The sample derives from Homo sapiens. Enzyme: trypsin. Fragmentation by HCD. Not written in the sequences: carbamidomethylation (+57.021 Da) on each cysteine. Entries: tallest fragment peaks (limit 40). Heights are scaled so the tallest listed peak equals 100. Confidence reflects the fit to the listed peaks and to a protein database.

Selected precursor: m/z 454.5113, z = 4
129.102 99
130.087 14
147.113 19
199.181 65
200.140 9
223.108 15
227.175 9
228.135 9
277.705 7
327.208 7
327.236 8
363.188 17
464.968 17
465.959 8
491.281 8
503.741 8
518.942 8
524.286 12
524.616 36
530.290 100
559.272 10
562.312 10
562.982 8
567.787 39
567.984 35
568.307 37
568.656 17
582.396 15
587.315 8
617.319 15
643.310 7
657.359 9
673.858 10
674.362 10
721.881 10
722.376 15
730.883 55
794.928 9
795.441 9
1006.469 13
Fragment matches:
y1-H2O 129.102
y1-NH3 130.087
y1 147.113
a2 199.181
int. NL-CO 200.140
b2 227.175
int. NL 228.135
y3 363.188
y4 491.281
y8++ 503.741
y13+++ 530.290
y9-NH3++ 559.272
y9++ 567.787
y14+++ 567.984
b5 582.396
y10++ 617.319
y11++ 673.858
y11++ M+1 674.362
y12-H2O++ 721.881
y12-NH3++ 722.376
y12++ 730.883
y13++ 794.928
y8 1006.469
Proposed sequence: LIKNLVKEEQEKSEK
Chance of being right: 0.99
Molecular formula: C79H139N21O27; Monoisotopic mass: 1814.0149 Da; Explained intensity: 73%; Bond coverage: 10 of 14; From protein: ADP-ribosylation factor-binding protein GGA2 (GGA2, Q9UJY4); Protein positions: 213-227; Protein's organism: Homo sapiens